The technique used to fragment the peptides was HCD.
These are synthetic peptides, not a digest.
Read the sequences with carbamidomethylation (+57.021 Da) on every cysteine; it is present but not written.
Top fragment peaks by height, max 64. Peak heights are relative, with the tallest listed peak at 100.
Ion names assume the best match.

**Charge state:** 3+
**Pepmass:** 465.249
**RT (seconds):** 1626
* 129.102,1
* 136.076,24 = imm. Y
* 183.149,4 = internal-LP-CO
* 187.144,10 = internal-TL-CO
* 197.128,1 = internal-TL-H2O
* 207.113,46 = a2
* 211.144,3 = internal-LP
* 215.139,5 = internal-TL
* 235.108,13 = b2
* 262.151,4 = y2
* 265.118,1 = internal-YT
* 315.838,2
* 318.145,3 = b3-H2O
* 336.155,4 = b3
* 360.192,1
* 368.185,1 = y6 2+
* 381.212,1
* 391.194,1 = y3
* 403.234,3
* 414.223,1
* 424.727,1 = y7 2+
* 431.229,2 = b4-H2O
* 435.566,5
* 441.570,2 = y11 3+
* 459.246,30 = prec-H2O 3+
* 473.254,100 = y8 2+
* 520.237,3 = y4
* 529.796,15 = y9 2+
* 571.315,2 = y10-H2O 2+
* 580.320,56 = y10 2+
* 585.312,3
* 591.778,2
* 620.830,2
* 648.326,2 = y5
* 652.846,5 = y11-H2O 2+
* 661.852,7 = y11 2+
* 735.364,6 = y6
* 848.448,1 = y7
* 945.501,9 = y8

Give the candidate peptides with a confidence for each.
{"AYTLPISKEESR": "99%"}